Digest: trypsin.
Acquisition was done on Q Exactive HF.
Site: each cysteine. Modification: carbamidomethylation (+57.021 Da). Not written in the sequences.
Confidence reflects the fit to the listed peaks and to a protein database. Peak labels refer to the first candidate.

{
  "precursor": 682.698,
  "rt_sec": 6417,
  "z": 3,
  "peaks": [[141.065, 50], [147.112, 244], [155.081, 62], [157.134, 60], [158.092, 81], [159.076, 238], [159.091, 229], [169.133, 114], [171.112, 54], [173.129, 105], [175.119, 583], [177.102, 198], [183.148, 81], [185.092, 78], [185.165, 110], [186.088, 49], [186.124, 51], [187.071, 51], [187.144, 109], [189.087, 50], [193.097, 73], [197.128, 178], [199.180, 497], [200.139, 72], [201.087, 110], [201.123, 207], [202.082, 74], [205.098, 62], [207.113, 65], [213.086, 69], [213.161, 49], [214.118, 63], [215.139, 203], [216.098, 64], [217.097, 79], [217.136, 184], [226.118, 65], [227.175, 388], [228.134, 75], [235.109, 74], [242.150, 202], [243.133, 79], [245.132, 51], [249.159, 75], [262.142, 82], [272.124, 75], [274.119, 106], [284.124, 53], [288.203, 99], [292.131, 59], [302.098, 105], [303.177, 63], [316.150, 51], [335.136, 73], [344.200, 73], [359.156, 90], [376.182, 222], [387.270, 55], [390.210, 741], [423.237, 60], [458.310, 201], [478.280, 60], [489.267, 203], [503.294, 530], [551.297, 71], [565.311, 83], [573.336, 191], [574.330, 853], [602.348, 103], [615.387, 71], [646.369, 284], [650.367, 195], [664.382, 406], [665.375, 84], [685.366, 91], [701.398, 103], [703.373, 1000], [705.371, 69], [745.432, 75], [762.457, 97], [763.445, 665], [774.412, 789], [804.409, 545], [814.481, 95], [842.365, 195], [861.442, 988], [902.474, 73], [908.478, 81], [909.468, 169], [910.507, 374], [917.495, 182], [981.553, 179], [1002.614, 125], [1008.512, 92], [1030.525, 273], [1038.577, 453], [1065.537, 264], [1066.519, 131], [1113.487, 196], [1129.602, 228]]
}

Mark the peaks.
int(SA-H2O): 141.065
y1-NH3: 158.092
int(SA): 159.076
b2: 171.112
int(LS-CO): 173.129
y1: 175.119
int(GF-CO): 177.102
int(AE): 201.087
int(LS): 201.123
int(GF): 205.098
int(FS-CO): 207.113
int(SQ): 216.098
int(FS-H2O): 217.097
int(GAV): 228.134
int(FS): 235.109
b3: 242.150
int(AEA): 272.124
int(GFS-H2O): 274.119
int(GFS): 292.131
y2: 303.177
int(SAEA): 359.156
y3: 390.210
int(VHSV): 423.237
b5: 478.280
y4: 503.294
b6: 565.311
y5: 574.330
b7-H2O: 646.369
b7: 664.382
y6-H2O: 685.366
y6: 703.373
b8-H2O: 745.432
b8: 763.445
y7: 774.412
y8: 861.442
b9: 910.507
b10: 981.553
y9: 1008.512
b11: 1038.577
y10: 1065.537

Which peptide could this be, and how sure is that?
IGAVHSVVFAGFSAEALSQR
Est. probability: 99%

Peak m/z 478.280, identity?
m/z 478.280 is assigned as b5, that is, the first 5 residues (IGAVH), charge 1+.

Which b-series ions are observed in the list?
b2, b3, b5, b6, b7, b8, b9, b10 and b11.

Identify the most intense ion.
m/z 703.373 represents y6, namely the last 6 residues (EALSQR), charge 1+.